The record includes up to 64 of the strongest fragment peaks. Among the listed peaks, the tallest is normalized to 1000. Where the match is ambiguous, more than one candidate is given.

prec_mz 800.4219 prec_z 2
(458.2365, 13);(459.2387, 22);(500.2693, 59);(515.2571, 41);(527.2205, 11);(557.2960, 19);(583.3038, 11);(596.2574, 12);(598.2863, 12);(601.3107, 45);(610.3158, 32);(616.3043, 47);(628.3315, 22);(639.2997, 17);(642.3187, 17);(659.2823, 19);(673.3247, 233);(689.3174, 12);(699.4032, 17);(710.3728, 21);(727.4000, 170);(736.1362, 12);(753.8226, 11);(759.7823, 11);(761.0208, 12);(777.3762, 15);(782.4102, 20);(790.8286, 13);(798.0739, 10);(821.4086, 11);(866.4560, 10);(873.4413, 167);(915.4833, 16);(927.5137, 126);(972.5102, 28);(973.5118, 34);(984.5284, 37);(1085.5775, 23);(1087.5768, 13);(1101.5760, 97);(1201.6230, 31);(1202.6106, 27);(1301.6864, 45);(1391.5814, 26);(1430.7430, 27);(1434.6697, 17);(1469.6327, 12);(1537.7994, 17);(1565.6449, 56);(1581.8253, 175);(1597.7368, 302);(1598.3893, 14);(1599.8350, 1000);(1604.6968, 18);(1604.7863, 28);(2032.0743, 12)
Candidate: GIDLTQVK[Lactyl]GTGPEGR, 75%
Explained peaks:
y4 458.2365
b5 500.2693
y5 515.2571
y6-H2O 598.2863
y11^2 601.3107
b6-H2O 610.3158
y6 616.3043
b6 628.3315
y7 673.3247
a7 699.4032
b7-NH3 710.3728
b7 727.4000
y8 873.4413
b8 927.5137
y9 972.5102
y9+i 973.5118
b9 984.5284
b10 1085.5775
y11 1201.6230
precursor 1599.8350

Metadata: Species of origin: Mus musculus. Recorded for this sample: material: kidney. Proteins were proteolysed with trypsin. The experiment used timsTOF Pro as its mass spectrometer. Processing: isotope clusters collapsed and converted to charge 1; other peaks left as measured.